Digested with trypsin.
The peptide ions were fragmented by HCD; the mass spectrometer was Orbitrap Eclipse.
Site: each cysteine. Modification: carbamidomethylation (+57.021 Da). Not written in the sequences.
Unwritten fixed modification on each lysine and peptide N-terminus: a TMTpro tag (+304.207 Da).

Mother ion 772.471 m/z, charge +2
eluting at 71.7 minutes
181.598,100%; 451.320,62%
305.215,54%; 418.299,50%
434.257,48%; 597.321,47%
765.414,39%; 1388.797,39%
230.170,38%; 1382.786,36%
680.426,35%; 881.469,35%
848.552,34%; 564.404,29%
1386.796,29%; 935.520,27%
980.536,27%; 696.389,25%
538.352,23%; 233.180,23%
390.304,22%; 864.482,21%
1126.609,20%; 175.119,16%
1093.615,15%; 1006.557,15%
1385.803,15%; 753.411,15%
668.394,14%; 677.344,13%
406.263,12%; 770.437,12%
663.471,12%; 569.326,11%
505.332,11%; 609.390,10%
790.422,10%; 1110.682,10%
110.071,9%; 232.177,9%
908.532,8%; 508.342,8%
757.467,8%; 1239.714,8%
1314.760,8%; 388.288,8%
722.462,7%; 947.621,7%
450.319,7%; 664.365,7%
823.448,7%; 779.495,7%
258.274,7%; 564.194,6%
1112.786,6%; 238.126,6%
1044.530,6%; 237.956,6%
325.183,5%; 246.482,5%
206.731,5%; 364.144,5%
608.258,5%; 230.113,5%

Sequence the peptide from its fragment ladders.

Precursor m/z 772.471 at 2+ works out to 1542.927 Da neutral mass.

y ladder as read from the C-terminus, with water plus a proton (19.018) as the base:
y1 451.320: +432.302 = K(+304.21)
y2 564.404: +113.084 = L/I
y3 663.471: +99.067 = V
y5 848.552: +185.081 = a mass that would fit A + N, or G + Q
y6 947.621: +99.069 = V
y7 1110.682: +163.061 = Y
The gap from the last y ion to the whole peptide (MH+) is 433.25, which corresponds to E with the terminal +304.21

b series, read from the N-terminus, starting from a proton (1.007):
b1 434.257: +433.250 = E with the terminal +304.21
b2 597.321: +163.064 = Y
b3 696.389: +99.068 = V
b4 753.411: +57.022 = G
b5 881.469: +128.058 = Q
b6 980.536: +99.067 = V
b7 1093.615: +113.079 = L/I
The last b ion falls 432.31 short of MH+ minus water, which corresponds to K(+304.21)

The matching sequence is EYVGQVLK, which has a calculated mass of 1542.927 Da. Note that the steps do not separate L from I.

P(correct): 0.99
Matched peaks:
ion	m/z
y1	451.320
y2	564.404
y3	663.471
y5	848.552
y6	947.621
y7	1110.682
b1	434.257
b2	597.321
b3	696.389
b4	753.411
b5	881.469
b6	980.536
b7	1093.615
a1	406.263
a2	569.326
a3	668.394
tag ion	305.215